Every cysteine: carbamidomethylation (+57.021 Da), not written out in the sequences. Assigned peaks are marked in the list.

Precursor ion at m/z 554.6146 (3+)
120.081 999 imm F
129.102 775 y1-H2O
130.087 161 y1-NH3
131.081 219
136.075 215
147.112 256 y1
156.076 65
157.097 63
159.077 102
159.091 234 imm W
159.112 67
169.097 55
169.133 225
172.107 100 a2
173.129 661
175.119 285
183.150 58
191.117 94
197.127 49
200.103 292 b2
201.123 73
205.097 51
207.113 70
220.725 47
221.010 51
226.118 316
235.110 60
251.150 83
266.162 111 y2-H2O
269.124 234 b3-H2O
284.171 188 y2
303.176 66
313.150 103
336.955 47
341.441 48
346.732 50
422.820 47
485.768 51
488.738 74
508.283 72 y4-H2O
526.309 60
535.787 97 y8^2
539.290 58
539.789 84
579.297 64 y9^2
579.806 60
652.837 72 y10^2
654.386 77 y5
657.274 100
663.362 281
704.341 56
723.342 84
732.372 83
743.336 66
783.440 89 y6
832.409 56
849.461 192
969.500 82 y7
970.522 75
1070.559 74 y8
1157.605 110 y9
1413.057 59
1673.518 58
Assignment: (carb)-GVSAFSTWEKELHK
Probability correct: 0.99
Next best: none close
Elemental formula: C75H112N20O23
Precursor mass error: +0.6 ppm
Explained intensity: 46%
Backbone bonds with an ion: 9 of 13
Residues whose order the peaks leave open: G1-V2, S3-A4, K10-L12

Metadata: The sample material stems from Homo sapiens. Sample conditions: material: lung tissue; clinical group: lung squamous cell carcinoma tumor; method: label-free LC-MS/MS, Q Exactive, basic reversed-phase fractionation; fraction: bRPLC fraction 09. The proteins underwent trypsin digestion. Fragment ions were generated by HCD.